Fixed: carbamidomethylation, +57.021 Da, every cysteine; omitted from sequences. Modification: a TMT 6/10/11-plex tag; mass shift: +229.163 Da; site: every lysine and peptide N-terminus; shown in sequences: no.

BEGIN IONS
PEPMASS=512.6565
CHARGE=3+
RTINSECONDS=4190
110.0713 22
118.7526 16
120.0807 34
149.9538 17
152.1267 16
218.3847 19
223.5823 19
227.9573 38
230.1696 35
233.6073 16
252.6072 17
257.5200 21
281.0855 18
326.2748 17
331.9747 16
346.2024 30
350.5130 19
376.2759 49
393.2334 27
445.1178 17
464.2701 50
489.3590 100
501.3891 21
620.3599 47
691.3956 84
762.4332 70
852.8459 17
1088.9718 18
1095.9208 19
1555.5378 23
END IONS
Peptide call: YAVGAAATILK
Conf.: 99%
Mods: only the fixed ones
Chemical formula: C66[13C]8H124N14[15N]2O18
Error: -0.8 ppm
Taxon: Drosophila melanogaster
Residues the ladder does not order: V3-G4, A7-I9
Peak assignments:
whole tag: 230.17
y1: 376.28
b1: 393.23
b2: 464.27
y2: 489.36
b4: 620.36
b5: 691.40
b6: 762.43

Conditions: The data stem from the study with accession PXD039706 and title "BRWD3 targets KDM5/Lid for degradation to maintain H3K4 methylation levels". The origin of the sample is Drosophila melanogaster. Conditions of this sample: material: embryos; time: 18-24 h after egg laying; extract: anti-HA immunoprecipitation; mixed conditions: BRWD3-HA IP and Oregon-R control IP, 3 replicates each. Enzyme: trypsin. Fragmentation: HCD; instrument: Orbitrap Fusion.